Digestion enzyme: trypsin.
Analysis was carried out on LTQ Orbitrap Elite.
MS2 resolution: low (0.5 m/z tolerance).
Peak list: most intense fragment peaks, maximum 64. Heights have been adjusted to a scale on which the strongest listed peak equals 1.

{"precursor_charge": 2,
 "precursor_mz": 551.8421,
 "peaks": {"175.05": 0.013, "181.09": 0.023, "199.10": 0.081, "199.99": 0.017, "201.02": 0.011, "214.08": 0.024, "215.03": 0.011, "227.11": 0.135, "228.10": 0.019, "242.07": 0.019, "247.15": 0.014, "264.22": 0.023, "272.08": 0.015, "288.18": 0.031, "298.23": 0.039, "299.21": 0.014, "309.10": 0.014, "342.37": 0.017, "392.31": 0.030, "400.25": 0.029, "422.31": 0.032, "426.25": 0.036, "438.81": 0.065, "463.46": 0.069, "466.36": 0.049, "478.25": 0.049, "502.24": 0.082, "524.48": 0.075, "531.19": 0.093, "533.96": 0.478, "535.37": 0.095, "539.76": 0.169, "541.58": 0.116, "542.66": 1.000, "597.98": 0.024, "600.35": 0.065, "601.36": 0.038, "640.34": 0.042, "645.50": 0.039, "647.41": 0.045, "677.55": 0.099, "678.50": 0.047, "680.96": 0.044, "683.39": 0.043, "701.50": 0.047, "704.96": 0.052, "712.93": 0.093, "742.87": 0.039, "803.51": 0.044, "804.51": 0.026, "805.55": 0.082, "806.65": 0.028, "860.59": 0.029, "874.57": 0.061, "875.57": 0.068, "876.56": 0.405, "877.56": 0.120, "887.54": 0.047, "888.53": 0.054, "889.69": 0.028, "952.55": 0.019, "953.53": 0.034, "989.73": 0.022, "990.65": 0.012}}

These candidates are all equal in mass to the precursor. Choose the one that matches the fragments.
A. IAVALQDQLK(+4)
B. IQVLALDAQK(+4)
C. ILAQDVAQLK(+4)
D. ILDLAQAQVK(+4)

C; ILAQDVAQLK(+4). Number of matched b and y ions: 4 for A, 3 for B, 14 for C and 6 for D.

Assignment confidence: 99%
Interpreted peaks: b2 (227.11), y2 (264.22), b3 (298.23), y3 (392.31), b4 (426.25), y8++ (438.81), y4 (463.46), b5 (541.58), precursor-H2O++ (542.66), b6 (640.34), y6 (677.55), y6 isotope (678.50), y7 (805.55), y7 isotope (806.65), y8 (876.56), y8 isotope (877.56), y9 (989.73), y9 isotope (990.65)